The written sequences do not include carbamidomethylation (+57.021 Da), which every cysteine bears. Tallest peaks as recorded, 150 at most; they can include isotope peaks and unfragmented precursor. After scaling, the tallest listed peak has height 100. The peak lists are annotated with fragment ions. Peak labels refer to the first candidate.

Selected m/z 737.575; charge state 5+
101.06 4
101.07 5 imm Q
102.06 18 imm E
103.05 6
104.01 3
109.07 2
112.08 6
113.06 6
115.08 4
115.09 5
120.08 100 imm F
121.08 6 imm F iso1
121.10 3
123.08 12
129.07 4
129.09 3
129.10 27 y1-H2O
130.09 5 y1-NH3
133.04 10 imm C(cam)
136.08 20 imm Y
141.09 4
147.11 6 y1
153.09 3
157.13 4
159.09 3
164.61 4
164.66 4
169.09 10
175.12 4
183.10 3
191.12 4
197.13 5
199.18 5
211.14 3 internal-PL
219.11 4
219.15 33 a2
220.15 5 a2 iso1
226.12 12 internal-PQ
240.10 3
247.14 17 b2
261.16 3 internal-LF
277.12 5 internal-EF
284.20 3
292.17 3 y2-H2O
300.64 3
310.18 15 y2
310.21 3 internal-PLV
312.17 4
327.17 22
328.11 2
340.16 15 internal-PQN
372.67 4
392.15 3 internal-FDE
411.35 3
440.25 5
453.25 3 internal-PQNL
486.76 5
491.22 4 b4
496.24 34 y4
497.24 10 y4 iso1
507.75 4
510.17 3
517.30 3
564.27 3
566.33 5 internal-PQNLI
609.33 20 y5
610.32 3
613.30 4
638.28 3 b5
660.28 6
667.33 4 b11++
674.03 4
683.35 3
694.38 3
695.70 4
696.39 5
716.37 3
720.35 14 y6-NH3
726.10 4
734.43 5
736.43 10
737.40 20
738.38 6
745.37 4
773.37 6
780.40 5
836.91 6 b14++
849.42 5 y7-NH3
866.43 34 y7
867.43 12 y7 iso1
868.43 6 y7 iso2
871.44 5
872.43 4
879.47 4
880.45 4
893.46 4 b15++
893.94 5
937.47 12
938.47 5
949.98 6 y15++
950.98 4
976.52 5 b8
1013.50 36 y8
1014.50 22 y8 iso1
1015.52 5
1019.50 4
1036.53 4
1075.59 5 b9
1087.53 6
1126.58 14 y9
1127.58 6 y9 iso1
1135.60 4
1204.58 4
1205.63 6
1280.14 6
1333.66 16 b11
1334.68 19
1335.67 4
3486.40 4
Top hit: VFDEFKPLVEEPQNLIKQNCELFEQLGEYK - 99%
Mods: only the fixed ones | Elemental formula: C168H255N39O52S | Theoretical neutral mass: 3682.8229 Da | Bonds covered: 15 of 29 | Protein match: Albumin (ALB, P02768) | Protein positions: 397-426 | Organism: Homo sapiens | Neutral mass: 3682.839 Da

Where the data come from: Biological source: Homo sapiens. Recorded for this sample: material: macrophage secretome; strain: primary macrophages; method: LC-MS/MS, Q Exactive. Peptides were produced with trypsin as the protease. Peptide fragmentation: HCD.